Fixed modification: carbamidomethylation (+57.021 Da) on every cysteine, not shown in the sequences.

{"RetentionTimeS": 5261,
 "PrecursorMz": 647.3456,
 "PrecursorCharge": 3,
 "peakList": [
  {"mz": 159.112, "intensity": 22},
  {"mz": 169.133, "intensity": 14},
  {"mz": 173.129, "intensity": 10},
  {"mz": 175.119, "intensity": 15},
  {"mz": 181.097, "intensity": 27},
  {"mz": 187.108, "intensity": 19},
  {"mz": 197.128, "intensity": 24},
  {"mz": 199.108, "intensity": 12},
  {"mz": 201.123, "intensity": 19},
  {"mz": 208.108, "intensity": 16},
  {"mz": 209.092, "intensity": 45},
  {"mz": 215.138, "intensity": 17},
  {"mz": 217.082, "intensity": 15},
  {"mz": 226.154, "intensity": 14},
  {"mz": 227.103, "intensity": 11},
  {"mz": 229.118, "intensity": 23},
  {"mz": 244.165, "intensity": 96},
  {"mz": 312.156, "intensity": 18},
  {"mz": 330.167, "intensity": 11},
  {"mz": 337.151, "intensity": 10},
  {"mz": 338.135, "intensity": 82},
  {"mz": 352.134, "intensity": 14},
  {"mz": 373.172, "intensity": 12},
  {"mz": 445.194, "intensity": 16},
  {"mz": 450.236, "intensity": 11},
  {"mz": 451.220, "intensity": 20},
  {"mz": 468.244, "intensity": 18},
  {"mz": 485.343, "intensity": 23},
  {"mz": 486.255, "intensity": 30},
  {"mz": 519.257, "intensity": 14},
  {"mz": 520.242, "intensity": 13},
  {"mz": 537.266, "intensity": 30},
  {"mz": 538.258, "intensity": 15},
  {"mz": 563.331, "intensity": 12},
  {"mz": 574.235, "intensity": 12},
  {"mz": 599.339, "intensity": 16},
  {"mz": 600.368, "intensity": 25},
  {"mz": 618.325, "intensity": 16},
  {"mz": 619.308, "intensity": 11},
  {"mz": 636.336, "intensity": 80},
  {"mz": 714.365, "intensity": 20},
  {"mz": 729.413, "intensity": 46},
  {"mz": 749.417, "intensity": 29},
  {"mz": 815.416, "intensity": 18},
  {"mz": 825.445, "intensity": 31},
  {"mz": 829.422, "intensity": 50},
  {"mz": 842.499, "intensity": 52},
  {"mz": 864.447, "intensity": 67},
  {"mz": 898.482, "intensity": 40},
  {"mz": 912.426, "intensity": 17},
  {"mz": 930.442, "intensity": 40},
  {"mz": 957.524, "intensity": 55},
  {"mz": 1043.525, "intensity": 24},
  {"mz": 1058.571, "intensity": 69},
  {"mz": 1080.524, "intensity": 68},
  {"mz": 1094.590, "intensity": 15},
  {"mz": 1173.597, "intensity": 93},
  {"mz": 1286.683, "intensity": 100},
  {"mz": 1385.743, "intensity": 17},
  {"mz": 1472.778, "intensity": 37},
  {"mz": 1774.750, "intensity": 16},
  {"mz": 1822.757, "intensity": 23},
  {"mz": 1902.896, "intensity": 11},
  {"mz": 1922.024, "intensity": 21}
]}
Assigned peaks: {"y2": 244.17, "y4": 485.34, "y5": 600.37, "y6": 729.41, "y7": 842.50, "y8": 957.52, "y9": 1058.57, "y10": 1173.60, "y11": 1286.68, "y12": 1385.74, "y13": 1472.78, "b4": 468.24, "y2-H2O": 226.15, "b2-H2O": 208.11, "b2-NH3": 209.09, "b3-H2O": 337.15, "b3-NH3": 338.14, "b4-H2O": 450.24, "b4-NH3": 451.22, "b5-H2O": 537.27, "b6-H2O": 636.34, "b7-H2O": 749.42, "b8-H2O": 864.45, "b10-H2O": 1080.52, "int SV-CO": 159.11, "int LS-CO": 173.13, "int SV": 187.11, "int PE-CO": 199.11, "int LS": 201.12, "int DT": 217.08, "int PE": 227.10, "int LD": 229.12, "int ELS-H2O": 312.16, "int ELS": 330.17, "int EDK": 373.17, "int LDTD": 445.19, "int LEDK": 486.26}
Interpretation: QPELSVLDTDLEDKLPK - 0.99
Modifications: none
Elemental formula: C85H142N20O31
Calculated mass: 1939.0150 Da
Error: -0.0 ppm
Intensity explained: 71%
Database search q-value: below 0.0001
Neutral mass: 1939.015 Da

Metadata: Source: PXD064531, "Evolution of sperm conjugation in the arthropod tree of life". Sample details: organism: Cuerna striata; material: spermatostyles (pooled from several males); extract: SDS-PAGE gel slice, in-gel tryptic digest; fraction: gel slice 2. The digest was prepared with trypsin. Data were collected on Orbitrap Fusion Lumos.